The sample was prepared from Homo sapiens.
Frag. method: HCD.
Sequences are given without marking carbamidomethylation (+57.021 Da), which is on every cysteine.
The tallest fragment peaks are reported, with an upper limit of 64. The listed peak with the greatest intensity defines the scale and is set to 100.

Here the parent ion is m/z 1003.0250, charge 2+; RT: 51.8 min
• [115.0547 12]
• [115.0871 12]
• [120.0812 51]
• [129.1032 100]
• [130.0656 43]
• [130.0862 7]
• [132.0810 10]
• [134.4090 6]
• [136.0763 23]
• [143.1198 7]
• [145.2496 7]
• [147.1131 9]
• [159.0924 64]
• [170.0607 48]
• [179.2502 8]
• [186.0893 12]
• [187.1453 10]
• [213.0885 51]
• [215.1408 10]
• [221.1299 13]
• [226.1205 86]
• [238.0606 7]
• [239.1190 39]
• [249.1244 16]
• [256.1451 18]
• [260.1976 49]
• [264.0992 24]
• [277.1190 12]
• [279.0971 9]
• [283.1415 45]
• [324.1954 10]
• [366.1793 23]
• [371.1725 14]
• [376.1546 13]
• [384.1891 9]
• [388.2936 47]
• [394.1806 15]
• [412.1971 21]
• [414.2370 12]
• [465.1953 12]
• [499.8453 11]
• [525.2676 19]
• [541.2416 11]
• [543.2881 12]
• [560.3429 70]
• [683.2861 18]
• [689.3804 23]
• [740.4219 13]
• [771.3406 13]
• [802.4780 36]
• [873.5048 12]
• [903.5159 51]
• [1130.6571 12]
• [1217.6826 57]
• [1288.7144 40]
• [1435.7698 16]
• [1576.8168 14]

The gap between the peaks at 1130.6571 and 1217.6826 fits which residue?
That is a gap of 87.0255, so it matches serine (S) (residue mass 87.0320).

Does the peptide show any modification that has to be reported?
No.

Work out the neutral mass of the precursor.
With 1.00728 as the proton mass, (m/z − 1.00728) × 2 = 2004.035 Da.

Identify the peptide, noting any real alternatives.
1) WPQGTFASQVTLEGDKLK: 0.99

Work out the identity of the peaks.
129.1032,y1-18
226.1205,int. PQ
560.3429,y5
159.0924,immonium W
1217.6826,y11
120.0812,immonium F
903.5159,y8
260.1976,y2
388.2936,y3
283.1415,int. PQG
1288.7144,y12
802.4780,y7
689.3804,y6
412.1971,b3
256.1451,a2
1435.7698,y13
249.1244,int. TF
394.1806,b3-18
1576.8168,y15-17
771.3406,b7-17
221.1299,int. TF-28
1130.6571,y10
186.0893,int. QG
414.2370,int. GDKL
187.1453,int. TL-28
215.1408,int. TL
384.1891,int. PQGT
147.1131,y1
130.0862,y1-17

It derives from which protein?
Electron transfer flavoprotein subunit beta (ETFB, P38117), residues 144 to 161.